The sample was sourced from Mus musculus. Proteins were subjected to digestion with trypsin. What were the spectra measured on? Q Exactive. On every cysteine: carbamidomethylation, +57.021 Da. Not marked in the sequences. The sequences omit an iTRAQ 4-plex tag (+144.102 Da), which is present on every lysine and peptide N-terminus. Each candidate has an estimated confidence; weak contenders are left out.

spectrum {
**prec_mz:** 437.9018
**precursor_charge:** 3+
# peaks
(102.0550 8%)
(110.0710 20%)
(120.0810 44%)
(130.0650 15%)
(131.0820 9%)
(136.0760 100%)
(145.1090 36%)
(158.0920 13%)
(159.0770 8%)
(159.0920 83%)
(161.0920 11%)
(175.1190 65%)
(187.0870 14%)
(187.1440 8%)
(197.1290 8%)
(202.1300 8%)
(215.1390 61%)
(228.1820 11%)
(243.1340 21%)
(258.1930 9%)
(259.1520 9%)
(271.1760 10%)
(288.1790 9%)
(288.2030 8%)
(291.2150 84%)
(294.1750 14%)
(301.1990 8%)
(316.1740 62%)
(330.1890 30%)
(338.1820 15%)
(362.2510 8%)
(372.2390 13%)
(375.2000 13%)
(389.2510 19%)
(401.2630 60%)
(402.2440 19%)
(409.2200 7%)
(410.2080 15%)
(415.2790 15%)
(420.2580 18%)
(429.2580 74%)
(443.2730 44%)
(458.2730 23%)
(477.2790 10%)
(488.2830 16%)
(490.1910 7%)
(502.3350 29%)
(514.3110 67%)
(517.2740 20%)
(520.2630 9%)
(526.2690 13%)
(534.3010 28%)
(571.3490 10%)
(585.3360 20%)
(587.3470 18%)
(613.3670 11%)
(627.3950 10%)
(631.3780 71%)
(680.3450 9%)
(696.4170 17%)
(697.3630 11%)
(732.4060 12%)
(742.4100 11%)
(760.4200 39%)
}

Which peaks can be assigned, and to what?
291.2150 [y1 +K] | 420.2580 [y2 +E] | 534.3010 [y3 +N] | 697.3630 [y4 +Y] | 202.1300 [b1 +G] | 316.1740 [b2 +N] | 429.2580 [b3 +L] | 402.2440 [y2-18] | 517.2740 [y3-17] | 288.1790 [a2] | 401.2630 [a3] | 102.0550 [imm E] | 136.0760 [imm Y] | 159.0920 [imm W] | 145.1090 [cleaved tag]

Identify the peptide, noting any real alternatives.
GNLWYNEK, probability 99%

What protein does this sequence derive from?
Cation channel sperm-associated auxiliary subunit beta (Catsperb, A2RTF1), residues 294 to 301.

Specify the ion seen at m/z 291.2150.
That peak, m/z 291.2150, is y1: the last residue (K), charge 1+.

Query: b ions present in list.
b1, b2 and b3.

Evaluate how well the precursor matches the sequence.
Calculated m/z 437.9027 implies an error of -2.1 ppm.